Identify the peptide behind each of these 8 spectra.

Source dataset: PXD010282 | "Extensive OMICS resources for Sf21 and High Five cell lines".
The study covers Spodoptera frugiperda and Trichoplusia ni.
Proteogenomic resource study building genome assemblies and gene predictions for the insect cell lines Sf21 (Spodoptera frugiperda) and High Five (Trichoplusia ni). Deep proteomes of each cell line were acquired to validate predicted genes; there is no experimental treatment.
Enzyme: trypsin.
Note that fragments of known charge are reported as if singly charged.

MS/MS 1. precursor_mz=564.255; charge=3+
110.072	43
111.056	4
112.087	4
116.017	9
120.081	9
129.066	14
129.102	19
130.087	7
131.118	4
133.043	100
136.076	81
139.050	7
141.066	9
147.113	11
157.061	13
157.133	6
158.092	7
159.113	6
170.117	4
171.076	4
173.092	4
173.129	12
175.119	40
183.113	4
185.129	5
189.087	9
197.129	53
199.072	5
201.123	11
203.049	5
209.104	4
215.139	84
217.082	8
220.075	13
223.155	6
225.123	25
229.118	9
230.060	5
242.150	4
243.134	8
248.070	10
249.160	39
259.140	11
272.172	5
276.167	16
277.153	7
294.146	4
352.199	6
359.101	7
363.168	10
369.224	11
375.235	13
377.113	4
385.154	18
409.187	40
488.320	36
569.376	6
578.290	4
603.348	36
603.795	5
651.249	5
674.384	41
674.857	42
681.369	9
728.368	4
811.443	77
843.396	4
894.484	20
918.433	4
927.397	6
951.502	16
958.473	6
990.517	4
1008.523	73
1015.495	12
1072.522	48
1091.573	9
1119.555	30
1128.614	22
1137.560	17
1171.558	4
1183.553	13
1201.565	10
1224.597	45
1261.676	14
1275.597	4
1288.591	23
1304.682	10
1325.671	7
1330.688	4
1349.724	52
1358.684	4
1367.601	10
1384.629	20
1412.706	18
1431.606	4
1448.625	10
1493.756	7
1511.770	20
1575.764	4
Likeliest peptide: ELC(+57.02)SEGGM(+15.99)HADLVTR
Estimated confidence: 99%
Explained intensity: 52%
Fragment assignments: {"Imm-C(cam)": 133.043, "a2": 215.139, "y7": 811.443, "y10-CH4SO": 1008.523, "y10": 1072.522, "y12-CH4SO": 1224.597, "Imm-H": 110.072, "y6": 674.384, "y1": 175.119, "y4": 488.320, "y5": 603.348, "b2-H2O": 225.123, "y12": 1288.591, "y8-CH4SO": 894.484, "y13-CH4SO": 1384.629, "b3-H2O": 385.154, "y11-CH4SO": 1137.560, "y9-CH4SO": 951.502, "y2": 276.167, "y3": 375.235, "y11-H2O": 1183.553, "y9": 1015.495, "y2-NH3": 259.140, "y11": 1201.565, "y13": 1448.625, "b2": 243.134, "int(C(+57.02)SE-H2O)": 359.101, "y1-NH3": 158.092, "y8": 958.473, "Imm-R-NH3": 112.087, "int(C(+57.02)SE)": 377.113, "y13-NH3": 1431.606}

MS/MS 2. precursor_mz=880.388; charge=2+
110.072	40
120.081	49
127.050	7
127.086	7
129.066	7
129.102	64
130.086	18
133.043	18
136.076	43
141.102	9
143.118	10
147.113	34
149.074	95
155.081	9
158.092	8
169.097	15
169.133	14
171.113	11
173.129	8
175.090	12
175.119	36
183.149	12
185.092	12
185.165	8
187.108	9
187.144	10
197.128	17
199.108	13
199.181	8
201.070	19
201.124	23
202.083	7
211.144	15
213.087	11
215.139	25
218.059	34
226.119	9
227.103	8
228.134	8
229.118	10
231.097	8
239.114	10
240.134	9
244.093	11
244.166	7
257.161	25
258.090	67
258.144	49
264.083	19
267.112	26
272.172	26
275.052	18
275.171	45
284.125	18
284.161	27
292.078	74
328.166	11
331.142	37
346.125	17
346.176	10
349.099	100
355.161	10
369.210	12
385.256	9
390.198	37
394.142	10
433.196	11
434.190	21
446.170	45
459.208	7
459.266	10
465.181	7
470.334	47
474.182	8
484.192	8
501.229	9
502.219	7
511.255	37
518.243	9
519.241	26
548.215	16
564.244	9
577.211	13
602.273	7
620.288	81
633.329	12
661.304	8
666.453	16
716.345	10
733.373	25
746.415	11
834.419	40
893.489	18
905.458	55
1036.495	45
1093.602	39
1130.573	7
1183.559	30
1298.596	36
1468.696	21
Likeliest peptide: MC(+57.02)GLDFMATITEDQK
Estimated confidence: 99%
Explained intensity: 48%
Fragment assignments: {"b3": 349.099, "y5": 620.288, "b2": 292.078, "y1-H2O": 129.102, "y8": 905.458, "Imm-F": 120.081, "y2-NH3": 258.144, "y2": 275.171, "y9": 1036.495, "int(C(+57.02)GLD)": 446.170, "y7": 834.419, "int(C(+57.02)GL)": 331.142, "y3": 390.198, "y11": 1298.596, "y1": 147.113, "y10": 1183.559, "y4": 519.241, "y2-H2O": 257.161, "y6": 733.373, "y13": 1468.696, "a2": 264.083, "y1-NH3": 130.086, "Imm-C(cam)": 133.043, "int(TED)": 346.125, "b5": 577.211, "y6-NH3": 716.345, "int(DFM)": 394.142, "y4-H2O": 501.229, "int(TEDQ)": 474.182, "y5-H2O": 602.273, "y4-NH3": 502.219, "int(ITED)": 459.208, "int(DFMA)": 465.181}

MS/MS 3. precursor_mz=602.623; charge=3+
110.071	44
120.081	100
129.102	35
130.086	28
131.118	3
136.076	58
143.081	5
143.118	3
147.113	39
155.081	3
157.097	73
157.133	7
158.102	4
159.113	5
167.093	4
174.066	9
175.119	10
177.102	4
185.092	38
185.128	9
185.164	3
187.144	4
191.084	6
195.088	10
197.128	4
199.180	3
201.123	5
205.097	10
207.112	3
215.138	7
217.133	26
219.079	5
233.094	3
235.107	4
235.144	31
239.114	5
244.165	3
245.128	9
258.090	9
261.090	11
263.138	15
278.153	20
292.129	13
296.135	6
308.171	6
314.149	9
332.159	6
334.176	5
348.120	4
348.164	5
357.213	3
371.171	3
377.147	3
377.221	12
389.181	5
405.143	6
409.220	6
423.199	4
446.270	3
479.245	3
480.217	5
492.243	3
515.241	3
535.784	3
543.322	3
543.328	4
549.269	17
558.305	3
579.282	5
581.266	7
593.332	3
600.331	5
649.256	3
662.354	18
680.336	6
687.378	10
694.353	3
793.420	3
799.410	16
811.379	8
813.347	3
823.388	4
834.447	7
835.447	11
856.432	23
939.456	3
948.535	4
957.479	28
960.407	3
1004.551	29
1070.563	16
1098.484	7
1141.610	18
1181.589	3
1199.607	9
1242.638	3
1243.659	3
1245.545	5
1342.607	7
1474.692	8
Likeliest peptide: SPFGSMELTGHLGDVMK
Estimated confidence: 99%
Explained intensity: 65%
Fragment assignments: {"Imm-F": 120.081, "a2": 157.097, "Imm-H": 110.071, "y1": 147.113, "b2": 185.092, "y1-H2O": 129.102, "y9": 957.479, "y1-NH3": 130.086, "int(PF-CO)": 217.133, "y8": 856.432, "y2": 278.153, "y6": 662.354, "y5": 549.269, "y10": 1070.563, "y7": 799.410, "int(FGS)": 292.129, "y3": 377.221, "int(ME)": 261.090, "int(FG)": 205.097, "int(GH)": 195.088, "b3-H2O": 314.149, "int(PF)": 245.128, "y11": 1199.607, "y14": 1474.692, "int(LT)": 215.138, "int(LTGH)": 409.220, "b3": 332.159, "int(SM-CO)": 191.084, "int(GHL)": 308.171, "int(GSME)": 405.143, "int(TGH)": 296.135, "b4": 389.181, "int(SM)": 219.079, "int(SME)": 348.120, "int(FG-CO)": 177.102, "int(LT-CO)": 187.144, "a2 isotope": 158.102, "int(GH-CO)": 167.093, "int(HLGD)": 423.199, "int(LT-H2O)": 197.128, "y9 2+": 479.245, "y10 2+": 535.784, "y11-H2O": 1181.589, "y4": 492.243, "b4-H2O": 371.171, "int(ME-CO)": 233.094}

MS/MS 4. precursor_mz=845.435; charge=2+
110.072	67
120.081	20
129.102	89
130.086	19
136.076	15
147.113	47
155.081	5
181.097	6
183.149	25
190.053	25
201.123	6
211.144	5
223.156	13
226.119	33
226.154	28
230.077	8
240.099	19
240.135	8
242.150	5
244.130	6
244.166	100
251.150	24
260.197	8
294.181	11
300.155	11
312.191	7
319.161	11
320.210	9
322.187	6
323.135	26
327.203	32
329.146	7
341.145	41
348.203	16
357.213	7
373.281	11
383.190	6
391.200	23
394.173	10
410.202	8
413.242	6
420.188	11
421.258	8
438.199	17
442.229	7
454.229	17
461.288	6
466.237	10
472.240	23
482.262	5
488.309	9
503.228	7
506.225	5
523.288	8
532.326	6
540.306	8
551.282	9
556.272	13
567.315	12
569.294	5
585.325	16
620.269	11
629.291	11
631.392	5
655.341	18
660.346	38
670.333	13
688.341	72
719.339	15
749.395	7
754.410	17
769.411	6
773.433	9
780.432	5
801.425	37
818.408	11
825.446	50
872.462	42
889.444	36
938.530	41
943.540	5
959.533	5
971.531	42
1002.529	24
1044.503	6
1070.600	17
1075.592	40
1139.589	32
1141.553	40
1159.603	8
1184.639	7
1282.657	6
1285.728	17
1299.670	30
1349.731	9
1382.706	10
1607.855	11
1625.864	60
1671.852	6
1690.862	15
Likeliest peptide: (-17.03)-QQTPLHLAVVNDM(+15.99)PK
Estimated confidence: 99%
Explained intensity: 73%
Fragment assignments: {"y2": 244.166, "y1-H2O": 129.102, "b6": 688.341, "Imm-H": 110.072, "y8-CH4SO": 825.446, "y1": 147.113, "b8": 872.462, "b9": 971.531, "y9-CH4SO": 938.530, "b3": 341.145, "y10-CH4SO": 1075.592, "a6": 660.346, "b7": 801.425, "y8": 889.444, "y10": 1139.589, "y3-CH4SO": 327.203, "b12": 1299.670, "y2-H2O": 226.154, "b3-H2O": 323.135, "int(PL-CO)": 183.149, "y9": 1002.529, "int(LH)": 251.150, "y3": 391.200, "b2": 240.099, "y1-NH3": 130.086, "y6-CH4SO": 655.341, "y12-CH4SO": 1285.728, "y7-CH4SO": 754.410, "b10": 1070.600, "b4": 438.199, "int(PLH)": 348.203, "y6": 719.339, "y5-CH4SO": 556.272, "b6-H2O": 670.333, "int(LH-CO)": 223.156, "int(TPL-H2O)": 294.181, "b4-H2O": 420.188, "y5": 620.269, "y7": 818.408, "b13-CH4SO": 1382.706, "b5": 551.282, "y12": 1349.731, "a7": 773.433, "a5": 523.288, "a4": 410.202, "int(HLAV)": 421.258, "int(ND)": 230.077, "int(VND)": 329.146, "y4-CH4SO": 442.229, "int(TPL)": 312.191, "b11": 1184.639, "int(PLHLA)": 532.326, "int(PLHL)": 461.288, "int(HLA)": 322.187, "int(PL)": 211.144, "a9": 943.540, "y4": 506.225, "int(PLHLAV)": 631.392}

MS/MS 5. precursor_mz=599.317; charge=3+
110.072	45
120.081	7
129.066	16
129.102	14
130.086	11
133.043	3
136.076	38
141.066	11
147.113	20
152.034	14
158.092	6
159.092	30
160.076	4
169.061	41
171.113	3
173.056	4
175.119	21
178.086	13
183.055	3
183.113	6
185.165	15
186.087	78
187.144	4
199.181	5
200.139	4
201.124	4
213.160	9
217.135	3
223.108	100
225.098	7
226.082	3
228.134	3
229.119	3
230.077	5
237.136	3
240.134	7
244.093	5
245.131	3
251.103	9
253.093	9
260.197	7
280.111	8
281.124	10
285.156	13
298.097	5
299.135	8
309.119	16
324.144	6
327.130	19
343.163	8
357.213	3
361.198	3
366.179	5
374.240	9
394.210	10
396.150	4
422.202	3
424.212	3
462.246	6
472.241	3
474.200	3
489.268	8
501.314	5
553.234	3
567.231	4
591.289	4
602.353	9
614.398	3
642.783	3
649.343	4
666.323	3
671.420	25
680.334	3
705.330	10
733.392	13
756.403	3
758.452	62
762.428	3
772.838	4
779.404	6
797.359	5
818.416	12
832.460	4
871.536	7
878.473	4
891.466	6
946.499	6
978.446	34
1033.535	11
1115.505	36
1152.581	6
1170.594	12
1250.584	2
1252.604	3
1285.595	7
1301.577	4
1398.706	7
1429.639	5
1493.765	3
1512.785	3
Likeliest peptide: GQVILDHSNVMLDNIK
Estimated confidence: 99%
Explained intensity: 32%
Fragment assignments: {"b2": 186.087, "Imm-H": 110.072, "b2-NH3": 169.061, "y1": 147.113, "y1-H2O": 129.102, "y6": 733.392, "b3": 285.156, "y10": 1170.594, "y9": 1033.535, "y1-NH3": 130.086, "y3": 374.240, "y5": 602.353, "int(LDN)": 343.163, "y4": 489.268, "y2": 260.197, "y12": 1398.706, "y8": 946.499, "y10-H2O": 1152.581, "a2": 158.092, "int(LDH)": 366.179, "y7": 832.460, "y3-NH3": 357.213, "y4-NH3": 472.241, "y13 2+": 756.403, "int(MLDN)": 474.200}

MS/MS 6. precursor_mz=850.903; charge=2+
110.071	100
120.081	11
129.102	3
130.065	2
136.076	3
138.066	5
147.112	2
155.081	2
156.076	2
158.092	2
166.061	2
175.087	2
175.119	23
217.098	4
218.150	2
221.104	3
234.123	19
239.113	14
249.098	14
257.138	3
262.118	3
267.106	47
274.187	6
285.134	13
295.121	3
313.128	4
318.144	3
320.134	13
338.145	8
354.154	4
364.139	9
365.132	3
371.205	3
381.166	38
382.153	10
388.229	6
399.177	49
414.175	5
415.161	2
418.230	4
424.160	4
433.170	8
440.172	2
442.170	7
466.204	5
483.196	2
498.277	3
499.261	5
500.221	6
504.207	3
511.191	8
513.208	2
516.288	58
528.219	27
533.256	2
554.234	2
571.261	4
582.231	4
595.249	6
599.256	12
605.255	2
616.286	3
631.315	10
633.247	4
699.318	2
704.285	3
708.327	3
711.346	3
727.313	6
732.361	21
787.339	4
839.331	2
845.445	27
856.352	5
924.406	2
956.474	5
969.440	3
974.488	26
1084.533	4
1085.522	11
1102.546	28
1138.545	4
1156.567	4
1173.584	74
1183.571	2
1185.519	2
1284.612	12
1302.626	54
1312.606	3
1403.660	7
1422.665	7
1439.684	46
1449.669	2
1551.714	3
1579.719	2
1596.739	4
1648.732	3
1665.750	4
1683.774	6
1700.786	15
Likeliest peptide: NFHEAQELTDQNVR
Estimated confidence: 99%
Explained intensity: 84%
Fragment assignments: {"Imm-H": 110.071, "y10": 1173.584, "y4": 516.288, "y11": 1302.626, "b3": 399.177, "int(HE)": 267.106, "y12": 1439.684, "b3-H2O": 381.166, "y9": 1102.546, "b4": 528.219, "y7": 845.445, "y8": 974.488, "y1": 175.119, "y6": 732.361, "a2": 234.123, "parent": 1700.786, "int(HE-H2O)": 249.098, "int(HE-CO)": 239.113, "int(FH)": 285.134, "int(HEA-H2O)": 320.134, "b5": 599.256, "y11-H2O": 1284.612, "Imm-F": 120.081, "y9-NH3": 1085.522, "y5": 631.315, "b3-NH3": 382.153, "b4-NH3": 511.191, "int(HEA)": 338.145, "y12-NH3": 1422.665, "y2": 274.187, "a4": 500.221, "b6": 727.313, "y3": 388.229, "int(HEAQ)": 466.204, "int(FHE)": 414.175, "b7": 856.352, "y4-NH3": 499.261, "y8-H2O": 956.474, "y9-H2O": 1084.533, "a5": 571.261, "y10-NH3": 1156.567, "b5-NH3": 582.231, "y3-NH3": 371.205, "int(FH-CO)": 257.138, "y4-H2O": 498.277, "y12-H2O 2+": 711.346, "b2": 262.118, "b8": 969.440, "y1-NH3": 158.092, "b7-NH3": 839.331, "b10": 1185.519, "a6": 699.318}

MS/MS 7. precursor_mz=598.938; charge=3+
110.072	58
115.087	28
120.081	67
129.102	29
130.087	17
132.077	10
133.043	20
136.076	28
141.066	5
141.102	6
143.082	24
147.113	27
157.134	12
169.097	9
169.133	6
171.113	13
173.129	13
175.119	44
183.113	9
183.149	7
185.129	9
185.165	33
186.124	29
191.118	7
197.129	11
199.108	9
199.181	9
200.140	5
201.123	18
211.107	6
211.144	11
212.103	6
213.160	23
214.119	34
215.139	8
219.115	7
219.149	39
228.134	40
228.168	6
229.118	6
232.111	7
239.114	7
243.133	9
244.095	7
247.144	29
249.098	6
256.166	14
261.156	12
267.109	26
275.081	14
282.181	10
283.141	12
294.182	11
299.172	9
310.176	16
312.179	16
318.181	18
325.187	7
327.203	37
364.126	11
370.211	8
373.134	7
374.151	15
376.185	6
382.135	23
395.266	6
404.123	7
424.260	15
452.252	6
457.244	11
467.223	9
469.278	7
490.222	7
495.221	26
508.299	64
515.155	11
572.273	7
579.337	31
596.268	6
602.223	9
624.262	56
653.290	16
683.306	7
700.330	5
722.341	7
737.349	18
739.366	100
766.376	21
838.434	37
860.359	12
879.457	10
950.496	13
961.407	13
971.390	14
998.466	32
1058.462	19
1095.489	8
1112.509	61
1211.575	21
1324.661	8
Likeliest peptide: HEDLELPTC(+57.02)QDYFK
Estimated confidence: 99%
Explained intensity: 30%
Fragment assignments: {"Imm-F": 120.081, "Imm-H": 110.072, "b5": 624.262, "y1-H2O": 129.102, "Imm-Y": 136.076, "y1": 147.113, "b4": 495.221, "b2": 267.109, "b3": 382.135, "Imm-C(cam)": 133.043, "y8": 1058.462, "b6": 737.349, "y1-NH3": 130.087, "y7": 961.407, "y6": 860.359, "y2": 294.182, "y3": 457.244, "b3-H2O": 364.126, "a4": 467.223, "int(PTC(+57.02)QD)": 602.223, "y4": 572.273, "a2": 239.114, "int(C(+57.02)QD)": 404.123, "y5-NH3": 683.306, "a5": 596.268, "b2-H2O": 249.098, "y5": 700.330}

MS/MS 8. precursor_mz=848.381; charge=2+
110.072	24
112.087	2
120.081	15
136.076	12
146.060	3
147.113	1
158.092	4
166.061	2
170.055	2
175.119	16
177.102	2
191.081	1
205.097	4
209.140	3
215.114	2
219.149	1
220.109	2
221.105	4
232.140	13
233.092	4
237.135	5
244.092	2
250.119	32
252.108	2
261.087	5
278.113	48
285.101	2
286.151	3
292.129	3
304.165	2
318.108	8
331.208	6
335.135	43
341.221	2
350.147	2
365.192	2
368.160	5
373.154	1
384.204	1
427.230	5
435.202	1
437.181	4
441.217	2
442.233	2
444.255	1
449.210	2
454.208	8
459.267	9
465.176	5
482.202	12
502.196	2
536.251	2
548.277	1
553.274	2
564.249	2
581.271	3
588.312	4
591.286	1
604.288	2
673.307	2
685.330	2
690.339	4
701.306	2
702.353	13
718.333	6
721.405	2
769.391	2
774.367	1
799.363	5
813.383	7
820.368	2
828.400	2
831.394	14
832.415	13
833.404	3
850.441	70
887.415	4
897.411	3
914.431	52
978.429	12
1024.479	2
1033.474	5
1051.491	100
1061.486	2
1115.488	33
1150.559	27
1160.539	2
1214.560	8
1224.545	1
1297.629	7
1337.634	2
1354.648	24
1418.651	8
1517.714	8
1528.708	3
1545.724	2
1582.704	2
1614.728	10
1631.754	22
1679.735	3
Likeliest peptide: NYGFVHM(+15.99)ENEQVGR
Estimated confidence: 99%
Explained intensity: 74%
Fragment assignments: {"y9-CH4SO": 1051.491, "y8-CH4SO": 914.431, "b2": 278.113, "b3": 335.135, "y9": 1115.488, "a2": 250.119, "y10-CH4SO": 1150.559, "y12-CH4SO": 1354.648, "Imm-H": 110.072, "y1": 175.119, "Imm-F": 120.081, "y7": 831.394, "y6": 702.353, "y2": 232.140, "y8": 978.429, "b4": 482.202, "Imm-Y": 136.076, "y4": 459.267, "a4": 454.208, "y12": 1418.651, "b3-NH3": 318.108, "y10": 1214.560, "y13-CH4SO": 1517.714, "y11-CH4SO": 1297.629, "y7-H2O": 813.383, "b6": 718.333, "y3": 331.208, "int(VH)": 237.135, "int(YGF)": 368.160, "b2-NH3": 261.087, "b4-NH3": 465.176, "int(GF)": 205.097, "y5": 588.312, "y1-NH3": 158.092, "a6": 690.339, "b5": 581.271, "int(VH-CO)": 209.140, "int(GF-CO)": 177.102, "y6-NH3": 685.330, "int(GFV)": 304.165, "int(EN)": 244.092, "y2-NH3": 215.114, "a5": 553.274, "b5-NH3": 564.249, "b6-NH3": 701.306, "Imm-R-NH3": 112.087, "int(HM(+15.99))": 285.101, "int(FVH)": 384.204}